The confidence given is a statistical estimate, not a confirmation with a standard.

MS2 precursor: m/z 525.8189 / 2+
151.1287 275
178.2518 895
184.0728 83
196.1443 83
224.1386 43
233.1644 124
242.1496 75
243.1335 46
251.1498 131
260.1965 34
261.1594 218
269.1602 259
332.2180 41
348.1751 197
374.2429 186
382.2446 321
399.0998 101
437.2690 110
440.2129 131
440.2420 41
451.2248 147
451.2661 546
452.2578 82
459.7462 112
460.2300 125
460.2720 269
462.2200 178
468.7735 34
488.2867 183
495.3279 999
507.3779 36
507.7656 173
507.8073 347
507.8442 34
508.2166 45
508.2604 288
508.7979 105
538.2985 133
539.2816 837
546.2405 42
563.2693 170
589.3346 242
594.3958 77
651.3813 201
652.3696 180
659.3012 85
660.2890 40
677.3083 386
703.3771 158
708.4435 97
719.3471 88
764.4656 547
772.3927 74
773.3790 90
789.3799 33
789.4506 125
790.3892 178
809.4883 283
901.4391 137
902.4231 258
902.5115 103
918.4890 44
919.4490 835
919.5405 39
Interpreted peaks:
mz,ion
269.1602,y2 +HL
382.2446,y3 +L
495.3279,y4 +I
594.3958,y5 +V
708.4435,y6 +N
809.4883,y7 +T
242.1496,b2 +QL
919.5405,b8
460.2720,b8^2+
251.1498,y2-H2O
224.1386,b2-H2O
440.2129,b4-NH3
538.2985,b5-H2O
539.2816,b5-NH3
651.3813,b6-H2O
652.3696,b6-NH3
764.4656,b7-H2O
902.5115,b8-NH3
451.2661,b8-H2O^2+
Interpretation: QLTNVILHL - 99%
Modifications: none
Elemental formula: C48H83N13O13
Calculated monoisotopic mass: 1049.6233 Da
Share of listed intensity explained: 42%
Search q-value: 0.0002
Protein: Mitochondrial dynamics protein MIEF1 (MIEF1, Q9NQG6)
Position in protein: 384-392
Species: Homo sapiens
Order not fixed by the main ion series: Q1-L2

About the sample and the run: The sample derives from Homo sapiens. Conditions of this sample: strain: JY cell line. Protease: none. Which fragmentation method? CID.